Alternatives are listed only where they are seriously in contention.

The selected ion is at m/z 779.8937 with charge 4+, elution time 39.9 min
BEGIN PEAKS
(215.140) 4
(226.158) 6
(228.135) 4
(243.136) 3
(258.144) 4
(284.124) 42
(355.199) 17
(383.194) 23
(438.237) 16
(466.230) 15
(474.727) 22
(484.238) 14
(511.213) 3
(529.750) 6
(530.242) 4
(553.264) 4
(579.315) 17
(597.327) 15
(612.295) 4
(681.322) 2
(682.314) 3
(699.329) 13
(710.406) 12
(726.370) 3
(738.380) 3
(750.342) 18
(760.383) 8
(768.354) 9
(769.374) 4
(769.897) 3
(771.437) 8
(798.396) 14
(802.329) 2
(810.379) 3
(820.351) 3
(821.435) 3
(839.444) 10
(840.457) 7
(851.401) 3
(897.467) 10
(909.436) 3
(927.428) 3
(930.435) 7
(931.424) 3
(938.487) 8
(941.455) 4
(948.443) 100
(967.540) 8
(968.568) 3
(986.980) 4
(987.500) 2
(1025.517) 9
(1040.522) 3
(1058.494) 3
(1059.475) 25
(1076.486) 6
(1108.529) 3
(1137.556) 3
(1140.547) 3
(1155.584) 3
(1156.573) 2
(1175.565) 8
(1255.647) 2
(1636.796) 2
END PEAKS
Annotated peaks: -
ID: unknown
Measured neutral mass: 3115.546 Da

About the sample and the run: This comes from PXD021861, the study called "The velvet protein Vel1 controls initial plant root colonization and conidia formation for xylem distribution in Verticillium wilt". The sample under study is from Verticillium dahliae JR2. Conditions of this sample: strain: JR2; material: vegetative mycelium; medium: potato dextrose medium; time: 72 h growth; extract: GFP-Trap affinity pull-down eluate. Proteins were proteolysed with trypsin. Fragment spectra were generated by HCD and measured on Q Exactive HF.